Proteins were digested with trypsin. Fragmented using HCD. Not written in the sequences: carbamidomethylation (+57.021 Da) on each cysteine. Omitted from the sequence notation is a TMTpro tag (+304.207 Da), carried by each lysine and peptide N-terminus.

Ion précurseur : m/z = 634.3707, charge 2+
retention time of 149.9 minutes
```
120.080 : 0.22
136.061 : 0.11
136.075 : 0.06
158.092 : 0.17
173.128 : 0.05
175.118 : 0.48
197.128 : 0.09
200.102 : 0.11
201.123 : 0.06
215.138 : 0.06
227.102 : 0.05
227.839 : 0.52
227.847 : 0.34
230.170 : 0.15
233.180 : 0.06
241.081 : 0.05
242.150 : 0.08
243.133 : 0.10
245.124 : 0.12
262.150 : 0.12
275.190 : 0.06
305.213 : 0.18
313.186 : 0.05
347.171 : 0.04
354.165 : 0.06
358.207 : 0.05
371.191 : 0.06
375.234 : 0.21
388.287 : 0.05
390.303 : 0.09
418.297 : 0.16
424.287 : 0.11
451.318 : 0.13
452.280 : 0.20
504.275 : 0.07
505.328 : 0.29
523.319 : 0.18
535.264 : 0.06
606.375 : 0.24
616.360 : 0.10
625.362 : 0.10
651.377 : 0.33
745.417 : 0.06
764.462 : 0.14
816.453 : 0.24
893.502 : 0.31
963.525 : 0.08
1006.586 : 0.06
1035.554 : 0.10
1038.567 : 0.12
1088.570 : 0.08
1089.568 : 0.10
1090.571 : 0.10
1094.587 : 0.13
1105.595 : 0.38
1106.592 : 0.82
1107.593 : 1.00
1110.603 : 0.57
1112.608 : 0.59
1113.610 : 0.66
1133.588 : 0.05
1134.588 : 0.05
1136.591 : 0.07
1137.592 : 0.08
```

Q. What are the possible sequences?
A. FAQLELSR
Confidence: secure, 99%
Runners-up: none

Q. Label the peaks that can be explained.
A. 120.080 imm. F | 158.092 y1-NH3 | 175.118 y1 | 245.124 y2-NH3 | 262.150 y2 | 305.213 intact tag | 313.186 internal-AQL | 358.207 y3-NH3 | 371.191 internal-QLE | 375.234 y3 | 424.287 a1 | 452.280 b1 | 504.275 y4 | 523.319 b2 | 625.362 precursor-H2O++ | 651.377 b3 | 745.417 y6 | 764.462 b4 | 816.453 y7 | 893.502 b5 | 1006.586 b6

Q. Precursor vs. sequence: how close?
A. Referenced to the computed m/z of 634.3701, the error is +0.9 ppm.

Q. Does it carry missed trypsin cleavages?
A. No, none.

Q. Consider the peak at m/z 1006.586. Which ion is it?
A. m/z 1006.586 is assigned as b6, that is, the first 6 residues (FAQLEL), charge 1+.

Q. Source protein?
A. Protein arginine N-methyltransferase 6 (PRMT6, Q96LA8), residues 253 to 260.